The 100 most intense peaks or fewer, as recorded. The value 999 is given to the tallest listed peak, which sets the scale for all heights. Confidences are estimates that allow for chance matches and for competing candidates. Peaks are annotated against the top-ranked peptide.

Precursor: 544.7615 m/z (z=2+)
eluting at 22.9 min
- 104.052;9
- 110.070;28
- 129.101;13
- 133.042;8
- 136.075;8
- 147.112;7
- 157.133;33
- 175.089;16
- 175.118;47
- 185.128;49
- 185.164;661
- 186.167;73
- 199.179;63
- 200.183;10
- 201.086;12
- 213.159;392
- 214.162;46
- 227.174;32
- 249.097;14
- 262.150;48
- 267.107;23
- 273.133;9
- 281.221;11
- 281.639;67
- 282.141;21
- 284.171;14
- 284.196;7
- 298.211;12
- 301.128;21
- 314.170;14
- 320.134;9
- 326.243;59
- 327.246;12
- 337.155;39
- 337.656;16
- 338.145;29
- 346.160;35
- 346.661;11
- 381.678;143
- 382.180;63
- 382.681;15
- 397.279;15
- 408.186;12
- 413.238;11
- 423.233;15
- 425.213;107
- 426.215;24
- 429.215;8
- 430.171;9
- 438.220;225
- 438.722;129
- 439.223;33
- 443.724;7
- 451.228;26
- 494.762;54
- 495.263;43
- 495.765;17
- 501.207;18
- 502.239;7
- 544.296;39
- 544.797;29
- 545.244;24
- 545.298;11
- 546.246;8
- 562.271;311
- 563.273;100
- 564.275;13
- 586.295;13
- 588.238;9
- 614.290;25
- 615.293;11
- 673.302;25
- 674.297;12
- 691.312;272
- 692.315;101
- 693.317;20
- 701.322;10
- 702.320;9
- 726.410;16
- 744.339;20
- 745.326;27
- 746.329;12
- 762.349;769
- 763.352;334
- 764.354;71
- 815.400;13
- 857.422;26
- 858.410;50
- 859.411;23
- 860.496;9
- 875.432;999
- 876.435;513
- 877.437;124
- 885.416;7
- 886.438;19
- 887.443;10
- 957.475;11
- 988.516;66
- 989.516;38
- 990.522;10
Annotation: 104.052 is imm M, 110.070 is imm H, 129.101 is y(1)-H2O, 133.042 is imm C(cam), 147.112 is y(1), 175.089 is a(2), 284.171 is y(2), 443.724 is y(7)++, 726.410 is y(6), 886.438 is y(7), 887.443 is y(7) M+1, 957.475 is y(8)
Proposed peptide: MAC[Carbamidomethyl]SLIEHK
ID confidence: weak
Other candidates: -
Precursor neutral mass: 1087.508 Da

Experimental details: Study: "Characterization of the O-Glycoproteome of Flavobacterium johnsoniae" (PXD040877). This sample is of Flavobacterium johnsoniae UW101 origin. Experimental condition: strain: UW101; material: soluble fraction; extract: SDS-PAGE gel bands, trypsin digest. Protease: trypsin. Which instrument? Orbitrap Fusion Lumos.